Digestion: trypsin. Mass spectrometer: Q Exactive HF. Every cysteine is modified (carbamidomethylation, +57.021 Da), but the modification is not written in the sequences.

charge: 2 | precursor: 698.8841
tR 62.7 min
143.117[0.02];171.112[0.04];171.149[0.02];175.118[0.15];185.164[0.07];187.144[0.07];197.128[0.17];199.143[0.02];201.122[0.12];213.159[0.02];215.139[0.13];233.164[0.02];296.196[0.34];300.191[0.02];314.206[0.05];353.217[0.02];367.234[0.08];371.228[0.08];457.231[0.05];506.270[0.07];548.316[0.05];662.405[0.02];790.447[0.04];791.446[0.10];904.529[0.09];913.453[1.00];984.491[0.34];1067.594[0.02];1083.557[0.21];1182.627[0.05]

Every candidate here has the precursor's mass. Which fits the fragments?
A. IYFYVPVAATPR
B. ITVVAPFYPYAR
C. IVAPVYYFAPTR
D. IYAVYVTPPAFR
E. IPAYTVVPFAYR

B: ITVVAPFYPYAR.

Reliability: 99%
Identified fragments:
y1 175.118
y4 506.270
y7 913.453
y7++ 457.231
y8 984.491
y9 1083.557
y10 1182.627
b2 215.139
b3 314.206
b2-H2O 197.128
b3-H2O 296.196
a2 187.144
internal-VA-CO 143.117
internal-VA 171.112
internal-VV-CO 171.149
internal-VV 199.143
internal-TV 201.122
internal-TVV 300.191
internal-VVAP 367.234
internal-TVVA 371.228